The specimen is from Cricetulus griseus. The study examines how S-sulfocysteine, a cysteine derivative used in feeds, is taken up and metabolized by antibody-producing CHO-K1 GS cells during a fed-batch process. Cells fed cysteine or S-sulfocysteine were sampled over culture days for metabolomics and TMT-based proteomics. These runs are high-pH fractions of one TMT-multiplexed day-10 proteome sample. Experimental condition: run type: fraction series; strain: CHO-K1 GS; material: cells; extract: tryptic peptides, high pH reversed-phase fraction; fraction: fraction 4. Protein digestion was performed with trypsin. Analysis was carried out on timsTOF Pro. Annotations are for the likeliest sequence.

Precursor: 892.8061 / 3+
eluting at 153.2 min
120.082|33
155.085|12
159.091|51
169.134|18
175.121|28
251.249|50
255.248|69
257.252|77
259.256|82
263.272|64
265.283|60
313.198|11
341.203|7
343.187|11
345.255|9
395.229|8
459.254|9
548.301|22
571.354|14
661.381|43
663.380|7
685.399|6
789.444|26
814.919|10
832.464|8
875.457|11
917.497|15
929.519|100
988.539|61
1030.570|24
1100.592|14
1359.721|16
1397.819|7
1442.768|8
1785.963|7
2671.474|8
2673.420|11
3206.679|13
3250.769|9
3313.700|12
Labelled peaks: {"y1 +R": 175.121, "y5": 571.354, "y6 +N": 685.399, "y7 +F": 832.464, "y8 +P": 929.519, "y9 +T": 1030.570, "b2 +[TMTpro]-NE": 548.301, "b3 +L": 661.381, "b4 +Q": 789.444, "b5 +Q": 917.497, "b6 +A": 988.539, "b10": 1359.721, "b11-H2O": 1442.768, "imm(F)": 120.082, "imm(W)": 159.091}
Candidate: [TMTpro]-NELQQALSNGTWTPFNPVTVR
Confidence in the match: 0.99
Formula: C113[13C]7H187N31[15N]2O36; Explained intensity: 43%; Bonds covered: 12 of 20; Taxon: Cricetulus griseus; Order taken from the database: N1-E2, L7-G10, T11-W12, P17-V20